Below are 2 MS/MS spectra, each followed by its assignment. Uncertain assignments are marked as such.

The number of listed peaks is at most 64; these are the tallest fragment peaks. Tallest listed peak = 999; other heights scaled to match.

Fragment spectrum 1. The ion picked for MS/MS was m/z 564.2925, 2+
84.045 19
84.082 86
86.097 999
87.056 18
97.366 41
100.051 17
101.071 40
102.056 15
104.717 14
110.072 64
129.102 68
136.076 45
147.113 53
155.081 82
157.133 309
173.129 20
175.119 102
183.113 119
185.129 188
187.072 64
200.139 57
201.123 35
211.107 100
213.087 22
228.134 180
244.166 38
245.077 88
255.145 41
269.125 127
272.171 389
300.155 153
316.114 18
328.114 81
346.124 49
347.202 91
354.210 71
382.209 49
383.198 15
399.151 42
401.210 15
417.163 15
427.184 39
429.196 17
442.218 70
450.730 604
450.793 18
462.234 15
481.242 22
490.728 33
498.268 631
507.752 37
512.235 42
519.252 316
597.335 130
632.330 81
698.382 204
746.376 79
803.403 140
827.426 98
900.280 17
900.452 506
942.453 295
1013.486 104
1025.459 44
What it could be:
  INPGNIGDATR (confidence 99%)
Peak identities: [(86.097, "immonium L/I"), (87.056, "immonium N"), (155.081, "PG internal"), (175.119, "y1"), (187.072, "DA internal"), (200.139, "a2"), (211.107, "b2-NH3"), (228.134, "b2"), (269.125, "NPG internal"), (347.202, "y3"), (382.209, "b4"), (442.218, "y9-NH3++"), (450.730, "y9++"), (462.234, "y4"), (507.752, "y10++"), (519.252, "y5"), (632.330, "y6"), (746.376, "y7"), (803.403, "y8"), (900.452, "y9")]
Apparently also in the isolation window: LADETVPEPR (2+), giving b2 185.129, y2 272.171, b3 300.155, b4 429.196, y4 498.268, y5 597.335, y6 698.382, y7 827.426, y8 942.453, y9 1013.486

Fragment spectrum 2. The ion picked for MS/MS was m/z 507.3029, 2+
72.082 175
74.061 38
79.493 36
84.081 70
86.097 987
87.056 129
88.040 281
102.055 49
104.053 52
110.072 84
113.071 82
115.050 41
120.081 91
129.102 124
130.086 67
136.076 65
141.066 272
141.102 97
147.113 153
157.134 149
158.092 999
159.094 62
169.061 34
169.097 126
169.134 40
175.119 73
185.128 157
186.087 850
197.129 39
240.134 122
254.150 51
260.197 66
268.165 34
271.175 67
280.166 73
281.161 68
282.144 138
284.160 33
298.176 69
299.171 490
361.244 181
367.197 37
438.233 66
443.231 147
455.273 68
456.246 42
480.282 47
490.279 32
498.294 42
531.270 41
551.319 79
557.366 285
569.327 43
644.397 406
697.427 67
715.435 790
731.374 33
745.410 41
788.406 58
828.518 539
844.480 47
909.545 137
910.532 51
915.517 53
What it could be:
  NALASPVTIK (confidence 70%)
  NALASPVTLK (confidence 30%)
I/L variants: identical fragment masses.
Peak identities, assuming the first: [(72.082, "immonium V"), (74.061, "immonium T"), (84.081, "immonium K-NH3"), (86.097, "immonium L/I"), (87.056, "a1"), (129.102, "y1-H2O"), (130.086, "y1-NH3"), (147.113, "y1"), (157.134, "AL-CO internal"), (158.092, "a2"), (159.094, "a2 isotope"), (169.061, "b2-NH3"), (169.134, "PV-CO internal"), (185.128, "AL internal"), (186.087, "b2"), (197.129, "PV internal"), (260.197, "y2"), (271.175, "a3"), (280.166, "PVT-H2O internal"), (281.161, "b3-H2O"), (282.144, "b3-NH3"), (284.160, "SPV internal"), (298.176, "PVT internal"), (299.171, "b3"), (361.244, "y3"), (498.294, "p-H2O++"), (557.366, "y5"), (644.397, "y6"), (697.427, "y7-H2O"), (715.435, "y7"), (828.518, "y8")]

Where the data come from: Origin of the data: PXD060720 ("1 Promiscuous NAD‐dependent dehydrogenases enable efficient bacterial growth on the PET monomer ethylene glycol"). The sample originates from Paracoccus denitrificans SD1. Recorded for this sample: material: cells. The proteins were cleaved with trypsin. Fragmentation was carried out by HCD, with Orbitrap Exploris 480 as the instrument.